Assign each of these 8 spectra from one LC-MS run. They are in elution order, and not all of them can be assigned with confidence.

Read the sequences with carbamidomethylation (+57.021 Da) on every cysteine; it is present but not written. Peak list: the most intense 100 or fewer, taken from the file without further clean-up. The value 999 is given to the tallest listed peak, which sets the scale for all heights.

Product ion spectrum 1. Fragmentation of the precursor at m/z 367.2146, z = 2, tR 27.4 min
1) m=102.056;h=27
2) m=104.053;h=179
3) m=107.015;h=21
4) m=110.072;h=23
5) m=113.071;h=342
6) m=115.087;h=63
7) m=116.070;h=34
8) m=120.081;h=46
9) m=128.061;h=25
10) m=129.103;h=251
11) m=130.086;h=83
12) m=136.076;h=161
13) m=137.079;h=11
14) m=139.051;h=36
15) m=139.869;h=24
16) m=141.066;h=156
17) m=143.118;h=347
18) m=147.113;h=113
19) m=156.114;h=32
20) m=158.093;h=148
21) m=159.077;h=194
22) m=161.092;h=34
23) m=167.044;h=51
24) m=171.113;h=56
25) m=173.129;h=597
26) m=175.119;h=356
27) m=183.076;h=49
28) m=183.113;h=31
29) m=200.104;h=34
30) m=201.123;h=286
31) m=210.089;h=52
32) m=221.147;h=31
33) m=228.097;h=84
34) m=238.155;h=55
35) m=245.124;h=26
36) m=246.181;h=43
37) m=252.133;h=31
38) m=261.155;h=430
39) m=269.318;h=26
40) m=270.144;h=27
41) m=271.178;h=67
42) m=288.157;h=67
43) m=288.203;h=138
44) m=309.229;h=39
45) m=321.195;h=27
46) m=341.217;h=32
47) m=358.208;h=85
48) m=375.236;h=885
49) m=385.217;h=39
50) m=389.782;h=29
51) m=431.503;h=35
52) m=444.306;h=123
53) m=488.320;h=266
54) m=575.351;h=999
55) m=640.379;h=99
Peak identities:
- b_2-H2O, 141.066
- y_1-NH3, 158.093
- b_2, 159.077
- int(SL-CO), 173.129
- y_1, 175.119
- int(SL-H2O), 183.113
- int(SL), 201.123
- b_3-H2O, 228.097
- int(SLS-H2O), 270.144
- y_2-NH3, 271.178
- int(SLS), 288.157
- y_2, 288.203
- prec-H2O^2, 358.208
- y_3, 375.236
- y_4, 488.320
- y_5, 575.351
Interpretation: GTSLSIR
Est. probability: 0.85
Could also be: other 0.15
Precursor neutral mass: 732.415 Da

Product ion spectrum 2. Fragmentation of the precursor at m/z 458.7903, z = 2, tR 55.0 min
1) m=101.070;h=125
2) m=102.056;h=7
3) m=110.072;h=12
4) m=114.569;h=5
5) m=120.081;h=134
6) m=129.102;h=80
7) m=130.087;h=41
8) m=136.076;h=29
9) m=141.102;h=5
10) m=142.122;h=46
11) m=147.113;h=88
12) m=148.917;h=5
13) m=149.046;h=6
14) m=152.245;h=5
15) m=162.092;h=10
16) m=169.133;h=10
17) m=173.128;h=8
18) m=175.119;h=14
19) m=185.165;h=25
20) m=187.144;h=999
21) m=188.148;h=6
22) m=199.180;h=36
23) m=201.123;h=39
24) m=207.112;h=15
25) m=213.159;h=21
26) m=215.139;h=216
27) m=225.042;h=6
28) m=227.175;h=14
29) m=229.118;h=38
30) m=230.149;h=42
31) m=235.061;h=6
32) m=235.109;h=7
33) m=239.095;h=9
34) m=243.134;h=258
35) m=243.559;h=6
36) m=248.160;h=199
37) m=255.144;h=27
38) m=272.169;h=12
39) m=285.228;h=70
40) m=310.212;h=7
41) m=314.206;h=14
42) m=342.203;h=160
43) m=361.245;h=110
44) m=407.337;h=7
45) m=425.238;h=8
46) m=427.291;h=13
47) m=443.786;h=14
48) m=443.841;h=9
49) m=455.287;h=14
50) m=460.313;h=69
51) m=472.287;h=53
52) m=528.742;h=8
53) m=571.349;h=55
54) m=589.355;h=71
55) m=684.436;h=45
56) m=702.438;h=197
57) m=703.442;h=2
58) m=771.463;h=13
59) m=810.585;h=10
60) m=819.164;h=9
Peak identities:
- imm. E, 102.056
- y_1-H2O, 129.102
- y_1-NH3, 130.087
- y_1, 147.113
- int(VL-CO), 185.165
- a_2, 187.144
- a_2 13C, 188.148
- int(LL-CO), 199.180
- int(EV-CO), 201.123
- int(VL), 213.159
- b_2, 215.139
- int(LL), 227.175
- int(EV), 229.118
- y_2-H2O, 230.149
- int(LE), 243.134
- y_2, 248.160
- b_3-H2O, 310.212
- int(VLT), 314.206
- int(LEV), 342.203
- y_3, 361.245
- int(LLEV), 455.287
- y_5-H2O, 571.349
- y_5, 589.355
- y_6-H2O, 684.436
- y_6, 702.438
- y_6 13C, 703.442
Interpretation: TLLEVLTK
Est. probability: 0.85
Could also be: other 0.15
Precursor neutral mass: 915.566 Da

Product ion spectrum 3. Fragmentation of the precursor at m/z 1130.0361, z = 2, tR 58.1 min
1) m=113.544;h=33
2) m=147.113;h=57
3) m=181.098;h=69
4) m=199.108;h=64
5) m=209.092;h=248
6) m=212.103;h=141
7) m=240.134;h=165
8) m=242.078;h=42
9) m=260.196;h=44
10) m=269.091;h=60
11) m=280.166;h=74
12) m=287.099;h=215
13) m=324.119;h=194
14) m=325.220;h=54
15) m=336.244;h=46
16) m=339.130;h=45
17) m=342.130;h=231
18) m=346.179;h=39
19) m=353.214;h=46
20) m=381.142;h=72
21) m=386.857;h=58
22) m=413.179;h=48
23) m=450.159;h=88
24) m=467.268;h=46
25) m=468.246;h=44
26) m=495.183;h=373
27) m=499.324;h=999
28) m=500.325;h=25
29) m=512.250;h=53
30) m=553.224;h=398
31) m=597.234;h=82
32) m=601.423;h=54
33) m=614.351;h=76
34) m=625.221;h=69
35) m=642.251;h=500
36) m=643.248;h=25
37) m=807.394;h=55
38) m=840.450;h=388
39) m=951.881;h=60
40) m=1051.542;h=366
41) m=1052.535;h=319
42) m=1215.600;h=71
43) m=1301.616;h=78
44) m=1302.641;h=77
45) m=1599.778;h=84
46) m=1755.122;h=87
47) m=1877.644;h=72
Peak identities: none
Interpretation: unassigned
Precursor neutral mass: 2258.058 Da
Part of the spectrum fits: EPDGNFPTVSYPNPEDPAALK [z=2] - y_1 147.113, y_2 260.196, b_3 342.130, y_5 499.324, y_6 614.351, y_8 840.450, y_10 1051.542

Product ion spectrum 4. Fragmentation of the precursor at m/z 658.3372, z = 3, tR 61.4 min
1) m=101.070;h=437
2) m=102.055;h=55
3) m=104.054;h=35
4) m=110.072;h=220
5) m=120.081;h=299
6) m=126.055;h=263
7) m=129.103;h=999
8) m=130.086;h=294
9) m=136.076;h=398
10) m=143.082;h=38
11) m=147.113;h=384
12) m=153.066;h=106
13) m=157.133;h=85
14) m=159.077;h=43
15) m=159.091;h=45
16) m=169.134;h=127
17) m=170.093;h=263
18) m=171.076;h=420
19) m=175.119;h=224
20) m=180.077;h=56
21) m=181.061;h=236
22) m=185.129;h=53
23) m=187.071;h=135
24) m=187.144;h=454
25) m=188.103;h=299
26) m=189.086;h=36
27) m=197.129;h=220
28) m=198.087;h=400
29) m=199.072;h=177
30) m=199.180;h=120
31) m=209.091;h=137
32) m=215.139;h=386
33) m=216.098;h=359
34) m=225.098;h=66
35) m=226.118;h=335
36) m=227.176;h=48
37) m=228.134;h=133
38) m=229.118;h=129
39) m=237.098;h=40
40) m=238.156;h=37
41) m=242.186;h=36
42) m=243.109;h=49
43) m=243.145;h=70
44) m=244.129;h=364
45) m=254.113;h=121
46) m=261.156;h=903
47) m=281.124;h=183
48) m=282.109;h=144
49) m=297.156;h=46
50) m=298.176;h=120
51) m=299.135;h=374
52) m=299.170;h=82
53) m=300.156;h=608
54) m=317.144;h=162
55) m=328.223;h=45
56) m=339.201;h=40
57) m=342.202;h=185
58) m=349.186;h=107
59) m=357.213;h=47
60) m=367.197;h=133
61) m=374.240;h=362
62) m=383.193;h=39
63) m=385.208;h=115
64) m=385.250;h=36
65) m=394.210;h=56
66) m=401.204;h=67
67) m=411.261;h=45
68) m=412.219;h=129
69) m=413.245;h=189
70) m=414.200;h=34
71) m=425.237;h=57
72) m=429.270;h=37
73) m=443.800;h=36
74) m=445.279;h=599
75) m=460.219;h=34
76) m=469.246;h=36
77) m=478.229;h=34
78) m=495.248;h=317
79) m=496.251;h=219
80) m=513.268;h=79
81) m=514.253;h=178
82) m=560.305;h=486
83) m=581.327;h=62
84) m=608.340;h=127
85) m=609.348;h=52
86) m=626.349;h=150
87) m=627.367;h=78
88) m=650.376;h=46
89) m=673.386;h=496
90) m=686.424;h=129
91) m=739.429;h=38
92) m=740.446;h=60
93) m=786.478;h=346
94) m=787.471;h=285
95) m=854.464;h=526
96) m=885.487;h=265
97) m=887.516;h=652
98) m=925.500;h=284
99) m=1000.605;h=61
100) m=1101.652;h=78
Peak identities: none
Interpretation: unknown
Precursor neutral mass: 1971.990 Da
Part of the spectrum fits: QSTLTLLDALNK [z=2] - y_1 147.113, b_2 216.098, y_2 261.156, b_3 317.144, y_3 374.240, y_4 445.279, y_5 560.305, y_6 673.386, y_8 887.516, y_9 1000.605, y_10 1101.652

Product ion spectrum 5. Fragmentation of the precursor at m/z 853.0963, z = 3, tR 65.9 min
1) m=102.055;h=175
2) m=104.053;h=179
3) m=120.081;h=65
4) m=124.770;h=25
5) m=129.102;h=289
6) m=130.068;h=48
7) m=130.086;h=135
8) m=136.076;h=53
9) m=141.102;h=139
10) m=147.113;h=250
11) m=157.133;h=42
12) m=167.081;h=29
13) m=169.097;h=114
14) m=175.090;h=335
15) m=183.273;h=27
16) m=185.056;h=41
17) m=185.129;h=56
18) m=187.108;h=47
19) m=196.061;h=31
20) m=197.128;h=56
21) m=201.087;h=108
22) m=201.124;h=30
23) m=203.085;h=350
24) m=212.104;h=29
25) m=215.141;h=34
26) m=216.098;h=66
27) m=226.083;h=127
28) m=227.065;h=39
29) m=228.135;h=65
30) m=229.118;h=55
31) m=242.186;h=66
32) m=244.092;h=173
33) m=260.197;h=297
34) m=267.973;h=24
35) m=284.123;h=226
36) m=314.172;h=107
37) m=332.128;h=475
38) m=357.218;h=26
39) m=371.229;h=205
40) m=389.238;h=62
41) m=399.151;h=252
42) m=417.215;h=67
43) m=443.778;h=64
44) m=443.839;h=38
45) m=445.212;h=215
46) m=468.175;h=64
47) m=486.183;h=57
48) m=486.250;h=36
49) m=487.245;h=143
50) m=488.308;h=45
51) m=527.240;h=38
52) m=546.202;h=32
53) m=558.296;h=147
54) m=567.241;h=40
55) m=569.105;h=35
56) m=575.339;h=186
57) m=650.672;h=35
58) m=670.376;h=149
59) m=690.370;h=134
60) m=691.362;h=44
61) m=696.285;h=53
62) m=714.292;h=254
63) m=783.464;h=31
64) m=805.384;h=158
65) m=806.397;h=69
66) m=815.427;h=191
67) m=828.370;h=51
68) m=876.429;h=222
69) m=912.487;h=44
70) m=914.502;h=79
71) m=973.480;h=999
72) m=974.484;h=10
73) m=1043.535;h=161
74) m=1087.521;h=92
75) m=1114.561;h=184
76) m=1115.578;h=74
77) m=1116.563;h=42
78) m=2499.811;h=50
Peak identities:
- imm. E, 102.055
- imm. M, 104.053
- y_1-H2O, 129.102
- y_1-NH3, 130.086
- int(PA-CO), 141.102
- y_1, 147.113
- int(AL-CO), 157.133
- int(PA), 169.097
- a_2, 175.090
- int(AL), 185.129
- int(SV), 187.108
- int(AE), 201.087
- int(EV-CO), 201.124
- b_2, 203.085
- int(NP), 212.104
- int(NE-CO), 216.098
- int(NE-H2O), 226.083
- int(LN), 228.135
- int(EV), 229.118
- y_2-H2O, 242.186
- int(NE), 244.092
- y_2, 260.197
- int(PAD), 284.123
- int(AEI), 314.172
- b_3, 332.128
- y_3-H2O, 371.229
- y_3, 389.238
- int(PADD), 399.151
- a_4, 417.215
- b_4, 445.212
- int(PADDS), 486.183
- y_9^2, 487.245
- y_4, 488.308
- b_5, 558.296
- y_5, 575.339
- y_6, 690.370
- y_7, 805.384
- b_7, 815.427
- y_8, 876.429
- b_8, 914.502
- y_9, 973.480
- y_9 13C, 974.484
- b_9, 1043.535
- y_10, 1087.521
Interpretation: MAEILKEVEALNENPADDSVEIK
Est. probability: 0.99
Precursor neutral mass: 2556.267 Da

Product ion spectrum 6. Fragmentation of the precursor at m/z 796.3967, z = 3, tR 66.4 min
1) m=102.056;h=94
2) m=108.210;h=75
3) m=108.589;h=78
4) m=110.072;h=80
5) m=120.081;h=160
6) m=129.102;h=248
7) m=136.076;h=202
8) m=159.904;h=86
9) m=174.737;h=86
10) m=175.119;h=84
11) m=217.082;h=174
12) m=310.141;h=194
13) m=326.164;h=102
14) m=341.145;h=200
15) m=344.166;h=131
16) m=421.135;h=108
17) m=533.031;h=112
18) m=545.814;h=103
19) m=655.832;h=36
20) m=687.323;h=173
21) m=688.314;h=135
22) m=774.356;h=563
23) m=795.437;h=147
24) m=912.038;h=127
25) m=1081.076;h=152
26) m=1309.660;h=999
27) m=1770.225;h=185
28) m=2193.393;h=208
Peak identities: none
Interpretation: no confident match
Precursor neutral mass: 2386.168 Da

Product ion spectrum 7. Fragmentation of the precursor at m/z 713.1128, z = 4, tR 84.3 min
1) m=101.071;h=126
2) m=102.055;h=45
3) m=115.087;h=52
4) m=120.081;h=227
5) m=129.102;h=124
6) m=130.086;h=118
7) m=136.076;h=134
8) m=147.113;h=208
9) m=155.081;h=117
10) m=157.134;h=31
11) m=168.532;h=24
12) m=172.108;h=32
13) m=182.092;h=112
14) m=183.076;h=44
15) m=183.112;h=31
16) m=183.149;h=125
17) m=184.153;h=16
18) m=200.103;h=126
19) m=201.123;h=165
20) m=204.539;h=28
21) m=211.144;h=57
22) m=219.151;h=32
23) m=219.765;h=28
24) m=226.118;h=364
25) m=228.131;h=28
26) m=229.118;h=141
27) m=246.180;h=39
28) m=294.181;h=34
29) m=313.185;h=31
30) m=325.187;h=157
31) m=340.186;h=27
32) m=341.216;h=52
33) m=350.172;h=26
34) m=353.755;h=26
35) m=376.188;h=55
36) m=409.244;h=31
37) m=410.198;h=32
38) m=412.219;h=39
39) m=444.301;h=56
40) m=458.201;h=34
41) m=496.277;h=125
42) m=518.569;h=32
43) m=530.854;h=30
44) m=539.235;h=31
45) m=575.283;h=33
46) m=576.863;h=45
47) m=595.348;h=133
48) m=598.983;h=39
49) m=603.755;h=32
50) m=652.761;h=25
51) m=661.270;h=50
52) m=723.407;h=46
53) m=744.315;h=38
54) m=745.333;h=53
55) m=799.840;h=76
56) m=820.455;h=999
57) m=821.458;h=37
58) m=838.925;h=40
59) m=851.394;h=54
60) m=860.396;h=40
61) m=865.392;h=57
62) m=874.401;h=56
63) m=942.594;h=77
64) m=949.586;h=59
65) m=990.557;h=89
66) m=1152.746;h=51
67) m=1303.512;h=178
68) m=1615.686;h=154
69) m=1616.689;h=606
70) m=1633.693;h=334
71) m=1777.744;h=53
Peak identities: none
Interpretation: unassigned
Precursor neutral mass: 2848.422 Da

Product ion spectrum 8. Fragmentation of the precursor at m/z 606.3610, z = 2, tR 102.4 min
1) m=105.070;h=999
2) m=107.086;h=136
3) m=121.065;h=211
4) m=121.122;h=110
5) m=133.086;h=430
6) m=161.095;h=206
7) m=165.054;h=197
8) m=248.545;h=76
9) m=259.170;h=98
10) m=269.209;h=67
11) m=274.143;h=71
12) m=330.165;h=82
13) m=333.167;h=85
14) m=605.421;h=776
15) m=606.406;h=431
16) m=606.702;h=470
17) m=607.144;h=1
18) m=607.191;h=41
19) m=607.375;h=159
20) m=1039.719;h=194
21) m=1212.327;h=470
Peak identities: none
Interpretation: no peptide assigned
Precursor neutral mass: 1210.707 Da

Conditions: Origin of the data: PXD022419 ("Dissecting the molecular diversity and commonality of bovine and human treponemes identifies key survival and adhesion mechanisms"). Conditions of this sample: material: cell pellet. Protease: trypsin. Mass spectrometer used: Q Exactive.